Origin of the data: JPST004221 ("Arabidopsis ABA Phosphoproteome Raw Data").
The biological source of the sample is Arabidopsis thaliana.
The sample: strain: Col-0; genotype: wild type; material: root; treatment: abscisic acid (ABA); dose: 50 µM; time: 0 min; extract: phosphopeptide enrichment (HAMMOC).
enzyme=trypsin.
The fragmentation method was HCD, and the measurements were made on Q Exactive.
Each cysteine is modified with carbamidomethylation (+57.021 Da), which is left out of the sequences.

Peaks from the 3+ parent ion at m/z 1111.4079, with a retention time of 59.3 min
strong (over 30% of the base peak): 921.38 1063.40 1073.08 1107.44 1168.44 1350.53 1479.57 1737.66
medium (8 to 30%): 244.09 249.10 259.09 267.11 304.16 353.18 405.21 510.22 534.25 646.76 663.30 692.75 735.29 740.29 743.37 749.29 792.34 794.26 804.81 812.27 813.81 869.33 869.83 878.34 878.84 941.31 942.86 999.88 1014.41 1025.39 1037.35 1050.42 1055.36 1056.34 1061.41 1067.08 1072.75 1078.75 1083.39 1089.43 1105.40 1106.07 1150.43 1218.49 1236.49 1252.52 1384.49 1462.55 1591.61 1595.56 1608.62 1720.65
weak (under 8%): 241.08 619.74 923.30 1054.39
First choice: EHGEEDDENIS[+79.9663]M[+15.9949]IEEENEGEEEEETER [0.99]
Elemental formula: C126H191N34O68PS | Monoisotopic mass: 3331.1991 Da | Precursor mass error: +0.8 ppm | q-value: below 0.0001 | Precursor neutral mass: 3331.202 Da | Stretches of unproven order: E1-H2, G3-D7, S11-I13, E26-R27
Peak annotations:
mz,ion
241.08,internal EE-H2O
244.09,internal EN
249.10,b2-H2O
259.09,internal EE
267.11,b2
304.16,y2
405.21,y3
534.25,y4
663.30,y5
692.75,b12-H3PO4++
740.29,y12++
749.29,b13-H3PO4++
792.34,y6
794.26,b7-H2O
804.81,y13++
812.27,b7
813.81,b14-H3PO4++
869.33,y14++
869.83,y14++ isotope
878.34,b15-H3PO4++
878.84,b15-H3PO4++ isotope
921.38,y7
923.30,b8-H2O
941.31,b8
942.86,b16-H3PO4++
999.88,b17-H3PO4++
1037.35,b9-H2O
1050.42,y8
1055.36,b9
1078.75,precursor-H3PO4+++
1089.43,y9-H2O
1105.40,precursor-H2O+++
1107.44,y9
1150.43,b10-H2O
1168.44,b10
1218.49,y10-H2O
1236.49,y10
1350.53,y11
1384.49,b12-H3PO4
1462.55,y12-NH3
1479.57,y12
1595.56,b13
1608.62,y13
1737.66,y14